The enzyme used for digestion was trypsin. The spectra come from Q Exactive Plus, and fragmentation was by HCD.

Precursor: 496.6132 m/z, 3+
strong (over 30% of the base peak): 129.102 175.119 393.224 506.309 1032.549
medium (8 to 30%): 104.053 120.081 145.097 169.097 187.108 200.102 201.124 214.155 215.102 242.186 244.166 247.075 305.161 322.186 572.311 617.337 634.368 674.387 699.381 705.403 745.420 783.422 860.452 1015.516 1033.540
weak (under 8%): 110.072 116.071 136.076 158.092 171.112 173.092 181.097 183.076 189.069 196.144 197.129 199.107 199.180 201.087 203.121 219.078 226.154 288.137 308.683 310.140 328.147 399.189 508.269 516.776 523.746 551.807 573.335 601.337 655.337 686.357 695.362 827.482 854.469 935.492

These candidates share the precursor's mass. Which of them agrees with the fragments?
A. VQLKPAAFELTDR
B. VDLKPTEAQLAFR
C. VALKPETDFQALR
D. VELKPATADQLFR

B. Ion types: b and y; matched: 1 for A, 12 for B, 4 for C and 2 for D.

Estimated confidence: 99%
Fragment ions:
120.081	immonium F
158.092	y1-NH3
171.112	internal PT-CO
173.092	internal EA-CO
175.119	y1
181.097	internal PT-H2O
183.076	internal EA-H2O
187.108	a2
199.107	internal PT
200.102	internal AQ
201.087	internal EA
215.102	b2
226.154	internal KP
242.186	internal LK
305.161	y2-NH3
310.140	internal PTE-H2O
322.186	y2
328.147	internal PTE
393.224	y3
399.189	internal PTEA
506.309	y4
516.776	y9^2
572.311	y10-NH3^2
617.337	y5-NH3
634.368	y5
705.403	y6
783.422	b7
854.469	b8
935.492	y8
1015.516	y9-NH3
1032.549	y9